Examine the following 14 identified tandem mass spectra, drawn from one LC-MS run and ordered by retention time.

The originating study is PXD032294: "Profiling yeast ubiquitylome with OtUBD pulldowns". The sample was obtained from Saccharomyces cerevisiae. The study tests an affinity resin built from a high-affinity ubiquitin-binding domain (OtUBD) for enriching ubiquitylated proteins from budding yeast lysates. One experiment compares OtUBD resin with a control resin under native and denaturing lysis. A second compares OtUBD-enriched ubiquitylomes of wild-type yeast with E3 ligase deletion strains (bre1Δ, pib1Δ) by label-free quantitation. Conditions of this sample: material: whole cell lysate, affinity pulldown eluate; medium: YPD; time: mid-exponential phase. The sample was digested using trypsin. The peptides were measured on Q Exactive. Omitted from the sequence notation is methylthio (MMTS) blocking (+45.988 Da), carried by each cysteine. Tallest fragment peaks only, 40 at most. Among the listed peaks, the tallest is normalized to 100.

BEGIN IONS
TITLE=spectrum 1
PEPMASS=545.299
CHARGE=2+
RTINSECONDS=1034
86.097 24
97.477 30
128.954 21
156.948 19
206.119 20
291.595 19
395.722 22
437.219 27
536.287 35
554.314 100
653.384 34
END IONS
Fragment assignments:
ion	m/z
imm L/I	86.097
y7++	395.722
b4	437.219
b5	536.287
y5	554.314
y6	653.384
Assignment: IADHVGGHKR (0.90)
Mods: none
Formula: C46H76N18O13
Calculated mass: 1088.5839 Da
Protein: Chromatin structure-remodeling complex protein RSC8 (RSC8, P43609)
Species: Saccharomyces cerevisiae

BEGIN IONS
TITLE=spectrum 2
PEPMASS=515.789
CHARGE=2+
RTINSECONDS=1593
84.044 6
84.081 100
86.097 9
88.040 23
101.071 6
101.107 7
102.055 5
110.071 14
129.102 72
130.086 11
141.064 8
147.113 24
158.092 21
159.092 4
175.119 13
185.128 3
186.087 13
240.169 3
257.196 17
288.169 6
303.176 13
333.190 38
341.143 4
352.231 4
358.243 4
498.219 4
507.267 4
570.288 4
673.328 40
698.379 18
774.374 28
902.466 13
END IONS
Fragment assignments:
ion	m/z
imm K-NH3	84.081
imm D	88.040
a1	101.107
y1-H2O	129.102
y1-NH3	130.086
y1	147.113
imm W	159.092
b2-NH3	240.169
b2	257.196
y2	333.190
int(PAGD)	341.143
b3	358.243
prec-NH3++	507.267
y6	673.328
b7	698.379
y7	774.374
y8	902.466
Assignment: KKTPAGDWK (0.99)
Mods: none
Formula: C47H75N13O13
Calculated mass: 1029.5607 Da
Protein: Fatty acid synthase subunit alpha (FAS2, P19097)
Species: Saccharomyces cerevisiae

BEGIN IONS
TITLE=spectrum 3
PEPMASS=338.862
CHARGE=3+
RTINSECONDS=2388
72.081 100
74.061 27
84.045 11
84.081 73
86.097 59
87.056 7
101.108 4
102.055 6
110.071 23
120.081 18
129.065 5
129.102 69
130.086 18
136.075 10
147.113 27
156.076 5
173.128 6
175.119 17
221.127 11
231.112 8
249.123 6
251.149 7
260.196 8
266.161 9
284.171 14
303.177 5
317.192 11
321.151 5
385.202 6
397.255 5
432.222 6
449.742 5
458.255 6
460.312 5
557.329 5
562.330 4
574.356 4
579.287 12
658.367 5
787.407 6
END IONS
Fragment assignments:
ion	m/z
imm V	72.081
y1++	74.061
imm E-H2O	84.045
imm K-NH3	84.081
imm L/I	86.097
imm N	87.056
imm K	101.108
imm E	102.055
imm H	110.071
imm F	120.081
y1-H2O	129.102
y1-NH3	130.086
y1	147.113
int(LH)	251.149
y2-H2O	266.161
y2	284.171
y6-H2O++	385.202
y3	397.255
y7-NH3++	449.742
y7++	458.255
y5	658.367
y6	787.407
Assignment: VKEFNLHK (0.99)
Mods: none
Formula: C47H75N13O12
Calculated mass: 1013.5658 Da
Protein: Isocitrate dehydrogenase [NADP], mitochondrial (IDP1, P21954)
Species: Saccharomyces cerevisiae

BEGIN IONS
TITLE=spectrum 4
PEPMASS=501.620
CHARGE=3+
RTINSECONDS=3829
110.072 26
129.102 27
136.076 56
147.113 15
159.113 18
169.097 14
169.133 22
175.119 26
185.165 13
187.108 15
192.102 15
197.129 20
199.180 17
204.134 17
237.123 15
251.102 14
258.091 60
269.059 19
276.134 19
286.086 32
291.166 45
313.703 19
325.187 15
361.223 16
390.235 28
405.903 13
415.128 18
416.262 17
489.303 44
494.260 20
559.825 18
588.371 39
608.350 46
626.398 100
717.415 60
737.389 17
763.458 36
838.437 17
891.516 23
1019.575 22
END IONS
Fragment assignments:
ion	m/z
imm H	110.072
a2	159.113
b2-H2O	169.097
y1	175.119
b2	187.108
y5++	313.703
int(PVQ)	325.187
y10+++	405.903
y3	416.262
y9++	559.825
y10++	608.350
y5	626.398
y6	763.458
y7	891.516
y8	1019.575
Assignment: VSTPVQQHPLLQR (0.99)
Mods: none
Formula: C66H111N21O19
Calculated mass: 1501.8365 Da
Protein: Protein SMY2 (SMY2, P32909)
Species: Saccharomyces cerevisiae

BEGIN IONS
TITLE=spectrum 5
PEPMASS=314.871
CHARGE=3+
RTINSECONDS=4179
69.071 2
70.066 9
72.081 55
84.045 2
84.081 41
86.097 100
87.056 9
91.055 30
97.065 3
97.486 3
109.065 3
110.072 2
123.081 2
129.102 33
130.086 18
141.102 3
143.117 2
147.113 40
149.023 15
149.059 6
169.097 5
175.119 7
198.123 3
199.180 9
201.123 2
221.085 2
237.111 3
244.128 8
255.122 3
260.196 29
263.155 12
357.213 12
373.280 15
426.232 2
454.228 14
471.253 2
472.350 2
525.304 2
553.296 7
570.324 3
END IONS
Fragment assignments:
ion	m/z
imm V	72.081
imm K-NH3	84.081
imm L/I	86.097
imm N	87.056
y1-H2O	129.102
y1-NH3	130.086
y1	147.113
b2	244.128
y2	260.196
b3	357.213
y3	373.280
b4-NH3	454.228
b4	471.253
y4	472.350
b5-NH3	553.296
b5	570.324
Assignment: KDLNVLLK (0.99)
Mods: none
Formula: C43H79N11O12
Calculated mass: 941.5910 Da
Protein: Serine/threonine-protein phosphatase T (PPT1, P53043)
Species: Saccharomyces cerevisiae

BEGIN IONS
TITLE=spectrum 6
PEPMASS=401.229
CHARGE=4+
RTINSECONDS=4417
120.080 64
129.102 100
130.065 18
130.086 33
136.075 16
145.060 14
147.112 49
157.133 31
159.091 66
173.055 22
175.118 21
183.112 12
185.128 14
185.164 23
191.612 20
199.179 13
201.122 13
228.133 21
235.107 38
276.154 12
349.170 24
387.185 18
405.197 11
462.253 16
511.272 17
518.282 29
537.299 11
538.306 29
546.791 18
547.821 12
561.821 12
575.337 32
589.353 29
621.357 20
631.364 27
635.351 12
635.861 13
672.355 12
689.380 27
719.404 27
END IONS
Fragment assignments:
ion	m/z
imm F	120.080
y1-H2O	129.102
y1-NH3	130.086
y1	147.112
imm W	159.091
b3-NH3++	191.612
y3-H2O	462.253
b4-NH3	511.272
b9++	561.821
y4-H2O	575.337
b10++	635.351
b11-H2O++	719.404
Assignment: RKNEEVRPIFWK (0.90)
Mods: none
Formula: C74H116N22O18
Calculated mass: 1600.8838 Da
Protein: Methylenetetrahydrofolate reductase 2 (MET13, P53128)
Species: Saccharomyces cerevisiae

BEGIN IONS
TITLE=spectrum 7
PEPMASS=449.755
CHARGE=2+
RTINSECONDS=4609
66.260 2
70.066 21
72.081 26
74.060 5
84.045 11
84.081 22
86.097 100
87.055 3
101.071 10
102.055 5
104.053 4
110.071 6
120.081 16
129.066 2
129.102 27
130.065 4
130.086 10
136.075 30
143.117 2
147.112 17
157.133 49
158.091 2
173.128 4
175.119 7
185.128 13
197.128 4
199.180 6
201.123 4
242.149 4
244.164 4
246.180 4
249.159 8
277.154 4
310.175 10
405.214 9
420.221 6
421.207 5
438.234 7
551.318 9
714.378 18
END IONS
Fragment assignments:
ion	m/z
imm Q-NH3	84.045
imm K-NH3	84.081
imm L/I	86.097
imm Q	101.071
y1-H2O	129.102
y1-NH3	130.086
imm Y	136.075
y1	147.112
a2	157.133
b2	185.128
int(LQ)	242.149
int(LY-CO)	249.159
int(LY)	277.154
y2	310.175
int(YLQ)	405.214
y3-H2O	420.221
y3-NH3	421.207
y3	438.234
y4	551.318
y5	714.378
Assignment: ALYLQYK (0.99)
Mods: none
Formula: C44H67N9O11
Calculated mass: 897.4960 Da
Protein: Nucleolar pre-ribosomal-associated protein 2 (URB2, P47108)
Species: Saccharomyces cerevisiae

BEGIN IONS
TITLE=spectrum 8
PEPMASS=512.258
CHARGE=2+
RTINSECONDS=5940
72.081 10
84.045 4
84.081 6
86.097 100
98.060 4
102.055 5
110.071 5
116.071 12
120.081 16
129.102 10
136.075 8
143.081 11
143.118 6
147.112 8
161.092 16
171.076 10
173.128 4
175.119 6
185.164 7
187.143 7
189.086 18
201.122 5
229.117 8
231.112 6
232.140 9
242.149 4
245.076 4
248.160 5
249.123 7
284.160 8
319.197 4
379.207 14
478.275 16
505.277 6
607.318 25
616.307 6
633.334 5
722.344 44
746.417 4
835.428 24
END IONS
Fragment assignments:
ion	m/z
imm V	72.081
imm E-H2O	84.045
imm L/I	86.097
imm E	102.055
imm F	120.081
a2	161.092
b2-H2O	171.076
y1	175.119
b2	189.086
int(LD-CO)	201.122
int(LD)	229.117
y2	232.140
int(DE)	245.076
b3-H2O	284.160
y3	379.207
y4	478.275
y5	607.318
y6	722.344
y7	835.428
Assignment: STLDEVFGR (0.99)
Mods: none
Formula: C44H70N12O16
Calculated mass: 1022.5033 Da
Protein: Uncharacterized protein YHR097C (YHR097C, P38809)
Species: Saccharomyces cerevisiae

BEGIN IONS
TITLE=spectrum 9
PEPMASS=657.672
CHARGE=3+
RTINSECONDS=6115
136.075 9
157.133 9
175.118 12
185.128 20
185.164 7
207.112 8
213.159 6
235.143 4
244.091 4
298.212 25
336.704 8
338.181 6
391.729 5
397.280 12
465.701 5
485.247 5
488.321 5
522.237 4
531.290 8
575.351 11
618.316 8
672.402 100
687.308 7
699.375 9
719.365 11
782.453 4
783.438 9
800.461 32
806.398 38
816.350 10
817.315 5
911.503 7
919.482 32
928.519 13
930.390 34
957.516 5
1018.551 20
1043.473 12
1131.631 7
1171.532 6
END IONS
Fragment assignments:
ion	m/z
y1	175.118
int(EN)	244.091
y6++	336.704
b3	338.181
y7-H2O++	391.729
b8++	465.701
b4	485.247
y4	488.321
b9++	522.237
y5	575.351
y6	672.402
b6	687.308
y7-H2O	782.453
y7-NH3	783.438
y7	800.461
b7	816.350
y8	928.519
b8	930.390
b9	1043.473
b10	1171.532
Assignment: ISHFSDENLQQPSSLLR (0.99)
Mods: none
Formula: C85H135N25O29
Calculated mass: 1969.9858 Da
Protein: U3 small nucleolar RNA-associated protein 20 (UTP20, P35194)
Species: Saccharomyces cerevisiae

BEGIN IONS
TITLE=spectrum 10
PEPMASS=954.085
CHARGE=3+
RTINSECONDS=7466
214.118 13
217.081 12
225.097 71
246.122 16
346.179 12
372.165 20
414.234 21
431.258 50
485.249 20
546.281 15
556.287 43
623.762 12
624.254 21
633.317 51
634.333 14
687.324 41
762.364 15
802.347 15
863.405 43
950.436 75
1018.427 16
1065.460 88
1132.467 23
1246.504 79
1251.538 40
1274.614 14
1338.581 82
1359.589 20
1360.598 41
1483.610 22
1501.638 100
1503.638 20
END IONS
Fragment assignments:
ion	m/z
int(DT)	217.081
b2	225.097
b3	372.165
y4-NH3	414.234
y4	431.258
b4	485.249
y5	546.281
b5	556.287
b11++	623.762
y6	633.317
b6	687.324
y7	762.364
b7	802.347
y8	863.405
y9	950.436
b9	1018.427
y10	1065.460
b10	1132.467
b11	1246.504
y11	1251.538
y12	1338.581
b12	1359.589
y13-H2O	1483.610
y13	1501.638
Assignment: SHFLAMDTDNNIYSWDSTESDQGVK (0.99)
Mods: none
Formula: C122H178N32O46S
Calculated mass: 2859.2294 Da
Protein: SCF-associated factor 1 (SAF1, P38352)
Species: Saccharomyces cerevisiae

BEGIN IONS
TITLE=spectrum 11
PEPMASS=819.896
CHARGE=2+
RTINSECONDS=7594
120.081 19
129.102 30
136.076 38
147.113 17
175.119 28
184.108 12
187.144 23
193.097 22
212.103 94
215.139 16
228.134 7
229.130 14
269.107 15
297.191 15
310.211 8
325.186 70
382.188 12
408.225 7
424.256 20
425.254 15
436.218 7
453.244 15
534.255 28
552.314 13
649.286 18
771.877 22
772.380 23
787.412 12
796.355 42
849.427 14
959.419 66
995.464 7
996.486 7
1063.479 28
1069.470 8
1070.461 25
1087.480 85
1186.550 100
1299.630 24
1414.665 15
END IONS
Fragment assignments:
ion	m/z
imm F	120.081
imm Y	136.076
y1	175.119
int(PN-CO)	184.108
int(PN)	212.103
int(NI)	228.134
int(PNI)	325.186
int(PNIV)	424.256
b5-NH3	436.218
b5	453.244
y5	534.255
b6	552.314
y6	649.286
y7	796.355
y8	959.419
y9-H2O	1069.470
y9-NH3	1070.461
y9	1087.480
y10	1186.550
y11	1299.630
Assignment: GAPNIVQYFDSNASR (0.99)
Mods: none
Formula: C71H107N21O24
Calculated mass: 1637.7798 Da
Protein: Serine/threonine-protein kinase AKL1 (AKL1, P38080)
Species: Saccharomyces cerevisiae

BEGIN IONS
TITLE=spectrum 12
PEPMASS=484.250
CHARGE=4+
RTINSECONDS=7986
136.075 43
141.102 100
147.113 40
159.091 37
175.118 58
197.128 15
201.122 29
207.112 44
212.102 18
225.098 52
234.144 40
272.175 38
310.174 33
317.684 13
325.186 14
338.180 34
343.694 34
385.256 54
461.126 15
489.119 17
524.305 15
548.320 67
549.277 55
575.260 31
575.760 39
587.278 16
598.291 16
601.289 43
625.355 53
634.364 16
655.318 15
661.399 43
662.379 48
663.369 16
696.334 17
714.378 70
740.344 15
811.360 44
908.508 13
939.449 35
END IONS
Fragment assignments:
ion	m/z
y1	147.113
imm W	159.091
b2	201.122
y2	234.144
int(PNI)	325.186
b3	338.180
b5	549.277
y9++	587.278
y5	696.334
y6	811.360
y7	939.449
Assignment: LSHPNIVSFKDWFESK (0.99)
Mods: none
Formula: C91H132N22O25
Calculated mass: 1932.9734 Da
Protein: Calcium/calmodulin-dependent protein kinase II (CMK2, P22517)
Species: Saccharomyces cerevisiae

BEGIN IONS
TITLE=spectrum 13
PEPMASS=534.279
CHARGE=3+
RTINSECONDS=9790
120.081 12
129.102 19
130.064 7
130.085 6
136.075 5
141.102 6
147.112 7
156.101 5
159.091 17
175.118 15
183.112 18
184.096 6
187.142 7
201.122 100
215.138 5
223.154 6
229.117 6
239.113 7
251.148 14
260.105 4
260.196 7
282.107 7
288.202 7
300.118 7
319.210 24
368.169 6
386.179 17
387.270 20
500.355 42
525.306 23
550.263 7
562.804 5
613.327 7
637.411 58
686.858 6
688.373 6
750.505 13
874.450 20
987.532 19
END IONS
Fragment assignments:
ion	m/z
imm F	120.081
y1-H2O	129.102
y1-NH3	130.085
y1	147.112
imm W	159.091
a2	201.122
b2	229.117
y2	260.196
int(FTH-H2O)	368.169
int(FTH)	386.179
y8++	562.804
y9++	613.327
y10++	686.858
y5	688.373
y6	874.450
y7	987.532
Assignment: DLFTHLWNQWLK (0.99)
Mods: none
Formula: C78H109N19O18
Calculated mass: 1599.8198 Da
Protein: Signal recognition particle subunit SRP68 (SRP68, P38687)
Species: Saccharomyces cerevisiae

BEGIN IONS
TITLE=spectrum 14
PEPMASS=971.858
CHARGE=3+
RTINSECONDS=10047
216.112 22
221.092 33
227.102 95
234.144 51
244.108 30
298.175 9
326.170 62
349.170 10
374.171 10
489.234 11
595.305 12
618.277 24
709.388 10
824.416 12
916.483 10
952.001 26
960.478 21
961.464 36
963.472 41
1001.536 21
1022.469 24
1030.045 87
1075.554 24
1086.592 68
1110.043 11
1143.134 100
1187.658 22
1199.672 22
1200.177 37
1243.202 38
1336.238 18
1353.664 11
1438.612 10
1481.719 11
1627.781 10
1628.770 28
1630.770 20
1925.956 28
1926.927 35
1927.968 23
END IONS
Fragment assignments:
ion	m/z
a2	216.112
b2	244.108
y17++	916.483
y18++	952.001
y19++	1001.536
y20++	1030.045
y21++	1086.592
y22++	1143.134
y23++	1199.672
y23++ isotope	1200.177
Assignment: GWGQSIIIGVAAAGEEISTRPFQLVTGR (0.90)
Mods: none
Formula: C130H209N37O39
Calculated mass: 2912.5508 Da
Protein: S-(hydroxymethyl)glutathione dehydrogenase (SFA1, P32771)
Species: Saccharomyces cerevisiae